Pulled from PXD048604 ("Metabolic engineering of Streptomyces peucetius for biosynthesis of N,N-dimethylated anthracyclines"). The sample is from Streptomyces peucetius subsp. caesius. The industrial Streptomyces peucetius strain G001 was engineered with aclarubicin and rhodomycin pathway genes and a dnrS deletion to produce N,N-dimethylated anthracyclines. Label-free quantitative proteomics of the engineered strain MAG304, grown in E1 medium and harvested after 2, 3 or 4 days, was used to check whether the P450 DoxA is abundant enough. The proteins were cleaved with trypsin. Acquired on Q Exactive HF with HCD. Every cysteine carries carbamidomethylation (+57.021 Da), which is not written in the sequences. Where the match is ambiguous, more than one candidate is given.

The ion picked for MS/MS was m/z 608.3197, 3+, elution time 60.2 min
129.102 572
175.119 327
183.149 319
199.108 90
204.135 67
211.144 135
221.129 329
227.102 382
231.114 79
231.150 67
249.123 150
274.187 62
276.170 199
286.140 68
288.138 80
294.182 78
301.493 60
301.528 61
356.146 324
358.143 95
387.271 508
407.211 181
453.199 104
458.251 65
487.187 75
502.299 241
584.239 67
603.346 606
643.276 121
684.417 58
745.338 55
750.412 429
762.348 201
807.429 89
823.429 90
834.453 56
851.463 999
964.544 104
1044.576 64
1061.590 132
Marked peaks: 851.463 = y7 | 603.346 = y5 | 387.271 = y3 | 750.412 = y6 | 227.102 = PE internal | 221.129 = TF-28 internal | 175.119 = y1 | 356.146 = PEE internal | 183.149 = PI-28 internal | 502.299 = y4 | 762.348 = b6 | 276.170 = b2 | 407.211 = b3 | 249.123 = TF internal | 211.144 = PI internal | 1061.590 = y9 | 964.544 = y8 | 453.199 = PEEP internal | 358.143 = MPE internal | 199.108 = PE-28 internal | 231.114 = TF-18 internal | 487.187 = MPEE internal | 1044.576 = y9-17 | 274.187 = y2
Interpretation: FKMPEEPITFTDLVR
Posterior probability: 0.99
Formula: C84H131N19O24S; Monoisotopic mass: 1821.9335 Da; Mass error: +2.1 ppm; Backbone bonds with an ion: 11 of 14; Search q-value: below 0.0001; Species: Streptomyces peucetius; Order taken from the database: F1-K2, P4-E6